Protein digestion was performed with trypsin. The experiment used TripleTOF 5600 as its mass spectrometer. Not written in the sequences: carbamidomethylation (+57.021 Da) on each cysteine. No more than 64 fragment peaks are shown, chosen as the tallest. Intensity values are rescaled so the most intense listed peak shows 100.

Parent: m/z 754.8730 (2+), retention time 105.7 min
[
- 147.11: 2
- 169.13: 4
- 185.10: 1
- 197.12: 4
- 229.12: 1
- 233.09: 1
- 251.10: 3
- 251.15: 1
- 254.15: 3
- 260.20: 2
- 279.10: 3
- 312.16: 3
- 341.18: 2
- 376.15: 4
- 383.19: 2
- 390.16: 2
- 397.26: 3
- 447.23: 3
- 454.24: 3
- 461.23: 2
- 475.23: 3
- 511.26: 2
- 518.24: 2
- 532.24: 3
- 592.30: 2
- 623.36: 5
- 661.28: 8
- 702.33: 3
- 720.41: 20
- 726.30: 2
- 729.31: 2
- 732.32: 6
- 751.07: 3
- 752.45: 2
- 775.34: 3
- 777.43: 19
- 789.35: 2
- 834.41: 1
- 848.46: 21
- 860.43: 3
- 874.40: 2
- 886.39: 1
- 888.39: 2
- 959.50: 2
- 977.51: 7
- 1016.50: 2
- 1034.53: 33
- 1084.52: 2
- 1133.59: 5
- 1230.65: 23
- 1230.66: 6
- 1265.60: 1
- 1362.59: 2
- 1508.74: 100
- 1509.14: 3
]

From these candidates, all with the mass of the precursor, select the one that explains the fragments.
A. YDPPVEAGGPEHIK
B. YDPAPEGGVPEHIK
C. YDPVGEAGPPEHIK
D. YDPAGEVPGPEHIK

C: YDPVGEAGPPEHIK.

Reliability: confident
Ions assigned: y1 = 147.11; y2 = 260.20; y3 = 397.26; y5 = 623.36; y6 = 720.41; y7 = 777.43; y8 = 848.46; y9 = 977.51; y10 = 1034.53; y11 = 1133.59; y12 = 1230.65; b2 = 279.10; b3 = 376.15; b4 = 475.23; b5 = 532.24; b6 = 661.28; b7 = 732.32; b8 = 789.35; b9 = 886.39; y9-H2O = 959.50; y10-H2O = 1016.50; a4 = 447.23; p = 1508.74; int. HI = 251.15; int. PVG = 254.15; int. DPV = 312.16